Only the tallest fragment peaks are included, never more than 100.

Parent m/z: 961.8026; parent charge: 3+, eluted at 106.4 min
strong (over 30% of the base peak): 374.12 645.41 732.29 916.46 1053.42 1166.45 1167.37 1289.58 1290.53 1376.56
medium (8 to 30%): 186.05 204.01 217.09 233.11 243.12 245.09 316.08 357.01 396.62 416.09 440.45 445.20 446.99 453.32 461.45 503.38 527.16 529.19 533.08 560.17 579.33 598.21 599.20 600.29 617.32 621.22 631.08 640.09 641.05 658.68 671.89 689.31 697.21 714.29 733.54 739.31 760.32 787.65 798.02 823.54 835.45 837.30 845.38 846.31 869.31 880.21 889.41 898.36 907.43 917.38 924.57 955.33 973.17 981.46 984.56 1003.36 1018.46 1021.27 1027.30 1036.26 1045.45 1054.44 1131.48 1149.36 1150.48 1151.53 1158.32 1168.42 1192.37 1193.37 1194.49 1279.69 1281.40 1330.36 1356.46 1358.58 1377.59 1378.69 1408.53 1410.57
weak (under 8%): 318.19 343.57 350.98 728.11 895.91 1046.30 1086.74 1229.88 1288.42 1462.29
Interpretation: FLGEYEANEILEVSPFEAIDQDGIGK - 99%
Modifications: none | Monoisotopic mass: 2882.3862 Da | Mass error: -0.1 ppm | Intensity explained: 43% | Bonds covered: 16 of 25 | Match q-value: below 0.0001 | From protein: Pyruvate, phosphate dikinase (ppdK, D6GPQ7) | Location: 784-809 | Protein's organism: Filifactor alocis | Precursor neutral mass: 2882.386 Da
Fragment matches:
ion	m/z
y2	204.01
y4	374.12
y5(2+)	245.09
y6	617.32
y7	732.29
y8	845.38
y9	916.46
y10	1045.45
y12	1289.58
y12(2+)	645.41
y13	1376.56
y13(2+)	689.31
b3	318.19
b6	739.31
b9	1053.42
b10	1166.45
b11	1279.69
b12	1408.53
b14(2+)	798.02
b17(2+)	984.56
y2-H2O	186.05
y7-H2O	714.29
y9-H2O	898.36
b2-H2O	243.12
a2	233.11
y9 M+1	917.38
y10 M+1	1046.30
b9 M+1	1054.44
y13 M+1	1377.59

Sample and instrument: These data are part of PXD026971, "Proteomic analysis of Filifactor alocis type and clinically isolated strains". Sample from Filifactor alocis. The study compares the whole proteomes of a Filifactor alocis reference strain and nine clinical oral isolates by label-free quantification, in triplicate cultures per strain. Strains carrying the RTX toxin gene ftxA are compared with strains lacking it. The sample: material: cells; medium: fastidious anaerobe agar; time: 3 days; extract: tryptic digest (PreOmics iST). enzyme=trypsin. Precursors were fragmented using HCD; instrument: Orbitrap Fusion. Fragment masses are of low resolution, good to about 0.5 m/z.